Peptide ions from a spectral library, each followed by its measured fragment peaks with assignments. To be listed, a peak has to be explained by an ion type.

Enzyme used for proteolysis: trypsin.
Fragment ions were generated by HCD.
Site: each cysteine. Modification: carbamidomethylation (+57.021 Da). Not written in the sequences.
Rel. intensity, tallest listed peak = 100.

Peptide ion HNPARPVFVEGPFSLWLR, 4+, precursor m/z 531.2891
110.0716 56 immonium H
120.0810 36 immonium F
127.0869 5 int(GP-28)
155.0814 9 int(GP)
158.0926 5 y1-17
159.0919 25 immonium W
173.1285 18 int(SL-28)
175.1194 51 y1
197.1286 8 int(PV)
201.1236 7 int(SL)
224.1142 10 a2
235.0826 27 b2-17
252.1093 99 b2
271.1763 7 y2-17
288.2035 32 y2
300.1707 8 int(LW)
387.2035 5 int(SLW)
457.2544 6 y3-17
460.2486 29 b8(2+)
474.2823 95 y3
509.7824 37 b9(2+)
574.3031 22 b10(2+)
587.3649 42 y4
594.3056 6 b11-17(2+)
602.8151 100 b11(2+)
674.3990 96 y5
821.4684 40 y6
919.4865 9 b8
1204.6166 9 b11
Confidence in the match: very strong

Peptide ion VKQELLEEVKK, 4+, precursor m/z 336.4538
101.0714 3 immonium Q
102.0554 12 immonium E
129.1024 100 y1-18
130.0864 15 y1-17
147.1128 29 y1
187.6420 4 y3(2+)
228.1706 16 b2
243.1576 2 y4-18(2+)
257.1972 8 y2-18
258.1811 2 y2-17
275.2077 22 y2
307.6785 12 y5-18(2+)
353.1821 2 int(QEL-18)
356.2296 2 b3
357.2129 2 int(EVK)
368.1929 5 int(KQE-18)
371.1915 8 int(QEL)
372.1754 6 int(LEE)
373.2258 5 y6(2+)
374.2761 14 y3
386.2031 9 int(KQE)
468.2454 2 b4-17
485.2708 3 b4
485.3086 11 y4-18
486.2561 4 int(EEVK)
499.2877 17 int(KQEL)
503.3184 21 y4
614.3502 15 y5-18
632.3608 26 y5
745.4448 5 y6
Confidence in the match: very strong

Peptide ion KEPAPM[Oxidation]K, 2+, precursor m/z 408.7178
129.1027 100 y1-18
147.1130 7 y1
240.1346 29 b2-18
258.1461 6 b2
327.2030 36 a3
391.2020 83 y3
426.2349 5 b4
462.2415 5 y4
495.2926 23 y5-64
559.2934 30 y5
606.3264 15 b6-64
Confidence in the match: very strong

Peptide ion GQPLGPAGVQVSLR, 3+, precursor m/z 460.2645
101.0715 8 immonium Q
158.0926 21 a2
169.0609 31 b2-17
175.1191 100 y1
186.0878 28 b2
226.1190 9 int(GPA)
228.1346 9 int(AGV)
268.1656 8 int(PLG)
271.1778 6 y2-17
285.1576 6 int(GVQ)
288.2032 17 y2
292.6794 16 y5-18(2+)
375.2360 34 y3
474.3036 42 y4
493.2776 17 int(PLGPAG)
585.3374 18 y5-17
602.3633 46 y5
758.4501 9 y7
829.4894 16 y8
926.5411 6 y9
966.5364 6 y10-17
983.5638 25 y10
1096.6499 6 y11
Confidence in the match: very strong

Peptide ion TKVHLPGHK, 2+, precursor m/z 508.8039
110.0719 81 immonium H
129.1027 100 y1-18
130.0867 26 y1-17
147.1132 28 y1
212.1396 14 b2-18
230.1509 23 b2
266.1618 6 y2-18
284.1724 13 y2
292.1417 5 int(PGH)
311.2080 14 b3-18
323.1823 4 y3-18
329.2183 5 b3
350.2191 6 int(VHL)
394.2342 5 y7(2+)
405.2247 5 int(HLPG)
420.2360 20 y4-18
438.2474 63 y4
466.2777 4 b4
551.3297 12 y5
579.3615 12 b5
688.3875 18 y6
787.4619 6 y7
Confidence in the match: very strong